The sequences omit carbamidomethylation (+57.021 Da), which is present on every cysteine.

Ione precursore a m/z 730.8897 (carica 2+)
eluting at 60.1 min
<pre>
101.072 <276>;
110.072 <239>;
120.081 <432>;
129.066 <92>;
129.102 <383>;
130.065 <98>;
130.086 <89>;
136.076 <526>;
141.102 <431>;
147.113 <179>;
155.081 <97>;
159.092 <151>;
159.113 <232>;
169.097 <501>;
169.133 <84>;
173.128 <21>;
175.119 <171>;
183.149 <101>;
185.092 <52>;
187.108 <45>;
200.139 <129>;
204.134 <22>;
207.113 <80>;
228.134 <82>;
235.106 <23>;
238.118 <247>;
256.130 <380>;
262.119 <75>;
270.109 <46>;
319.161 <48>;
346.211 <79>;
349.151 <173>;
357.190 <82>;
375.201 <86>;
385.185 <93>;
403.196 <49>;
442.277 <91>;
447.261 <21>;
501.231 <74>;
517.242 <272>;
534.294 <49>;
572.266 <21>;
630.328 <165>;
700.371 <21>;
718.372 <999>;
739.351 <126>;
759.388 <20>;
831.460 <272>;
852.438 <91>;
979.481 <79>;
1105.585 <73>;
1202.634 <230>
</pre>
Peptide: (+26)-AASFNIIPSSTGAAK
Match confidence: strong
Calculated mass: 1459.7671 Da; Backbone bonds with an ion: 10 of 14; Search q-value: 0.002; Precursor neutral mass: 1459.765 Da
Explained peaks:
- y1, 147.113
- y4, 346.211
- y5, 447.261
- y6, 534.294
- y8, 718.372
- y9, 831.460
- b2, 169.097
- b3, 256.130
- b4, 403.196
- b5, 517.242
- b6, 630.328
- y1-H2O, 129.102
- y1-NH3, 130.086
- y2-H2O, 200.139
- y8-H2O, 700.371
- b3-H2O, 238.118
- b4-H2O, 385.185
- a2, 141.102
- a3, 228.134
- a4, 375.201
- int. GA-CO, 101.072
- int. GA, 129.066
- int. PS, 185.092
- int. FN, 262.119
- int. SFN, 349.151
- int. PSSTGA, 501.231
- imm F, 120.081

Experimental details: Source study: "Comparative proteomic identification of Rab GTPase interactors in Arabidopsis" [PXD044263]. The biological material was derived from Arabidopsis thaliana. Liquid-grown seedling roots treated with NAA; DTSSP crosslinking, microsome solubilisation in CHAPS, anti-GFP magnetic bead co-IP; short SDS-PAGE, in-gel trypsin digestion; C18 nanoLC 60 min gradient, Q Exactive HF, top-12 HCD. The sample: strain: Col-0; material: roots; treatment: naphthyl acetic acid; dose: 5 µM; time: 3 days after treatment (17 days growth); medium: 0.3x Murashige and Skoog, 1% sucrose, liquid; extract: anti-GFP co-immunoprecipitation of crosslinked microsomes. The peptides come from proteins digested with trypsin.